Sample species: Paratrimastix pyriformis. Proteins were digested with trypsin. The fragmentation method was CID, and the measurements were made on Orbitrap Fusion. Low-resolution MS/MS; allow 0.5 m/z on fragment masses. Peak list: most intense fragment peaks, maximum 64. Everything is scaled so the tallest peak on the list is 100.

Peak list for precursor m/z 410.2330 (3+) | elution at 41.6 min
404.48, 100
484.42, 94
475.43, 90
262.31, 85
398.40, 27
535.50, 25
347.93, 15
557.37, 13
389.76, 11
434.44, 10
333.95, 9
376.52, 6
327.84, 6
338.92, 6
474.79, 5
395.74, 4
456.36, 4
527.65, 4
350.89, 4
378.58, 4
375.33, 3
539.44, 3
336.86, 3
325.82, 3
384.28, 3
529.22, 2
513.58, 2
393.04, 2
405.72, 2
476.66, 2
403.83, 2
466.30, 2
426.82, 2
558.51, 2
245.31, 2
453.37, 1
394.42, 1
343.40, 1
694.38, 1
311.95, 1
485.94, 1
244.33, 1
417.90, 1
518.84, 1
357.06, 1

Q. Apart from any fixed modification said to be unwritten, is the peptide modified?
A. Yes. On the peptide: a TMT 6/10/11-plex tag on the N-terminus.

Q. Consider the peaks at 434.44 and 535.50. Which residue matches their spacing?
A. The residue mass of threonine (T) is 101.05, which matches the gap of 101.06.

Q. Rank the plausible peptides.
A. {"(+229.16)-LITHTGDSR": "99%"}

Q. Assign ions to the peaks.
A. [(404.48, "p-H2O+++"), (484.42, "b7++"), (475.43, "b7-H2O++"), (262.31, "y2"), (398.40, "b5++"), (535.50, "y5"), (347.93, "b4++"), (557.37, "b3"), (434.44, "y4"), (456.36, "b2"), (539.44, "b3-H2O"), (336.86, "y6++"), (558.51, "b3 M+1")]